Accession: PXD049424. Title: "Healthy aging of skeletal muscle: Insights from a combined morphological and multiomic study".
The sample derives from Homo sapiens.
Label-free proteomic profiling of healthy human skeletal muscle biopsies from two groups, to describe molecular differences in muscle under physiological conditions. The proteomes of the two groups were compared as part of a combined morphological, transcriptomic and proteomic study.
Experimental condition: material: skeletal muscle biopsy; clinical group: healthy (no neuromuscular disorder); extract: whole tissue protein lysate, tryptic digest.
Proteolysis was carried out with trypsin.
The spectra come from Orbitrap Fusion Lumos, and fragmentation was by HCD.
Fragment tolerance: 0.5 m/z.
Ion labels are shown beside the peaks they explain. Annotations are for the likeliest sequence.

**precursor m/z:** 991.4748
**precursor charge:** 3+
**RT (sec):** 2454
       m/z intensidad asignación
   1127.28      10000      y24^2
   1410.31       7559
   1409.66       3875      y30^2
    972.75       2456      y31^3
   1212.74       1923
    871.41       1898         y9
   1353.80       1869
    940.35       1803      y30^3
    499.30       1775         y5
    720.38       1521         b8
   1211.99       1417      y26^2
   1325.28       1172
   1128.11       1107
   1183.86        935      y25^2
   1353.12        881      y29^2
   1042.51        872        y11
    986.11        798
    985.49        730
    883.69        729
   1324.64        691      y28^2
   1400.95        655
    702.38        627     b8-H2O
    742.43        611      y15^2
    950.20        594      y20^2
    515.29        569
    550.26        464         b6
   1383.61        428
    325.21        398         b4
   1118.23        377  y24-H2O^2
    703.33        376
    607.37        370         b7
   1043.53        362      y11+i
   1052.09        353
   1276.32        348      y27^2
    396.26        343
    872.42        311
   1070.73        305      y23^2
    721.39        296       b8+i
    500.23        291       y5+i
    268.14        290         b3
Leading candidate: GPP(+15.99)GPQGLP(+15.99)GLAGTAGEP(+15.99)GRDGNP(+15.99)GSDGLPGR - very low, 25%; or GPP(+15.99)GPQGLP(+15.99)GLAGTAGEP(+15.99)GRDGNPGSDGLP(+15.99)GR - very low, 15%
The peaks do not settle the modification site.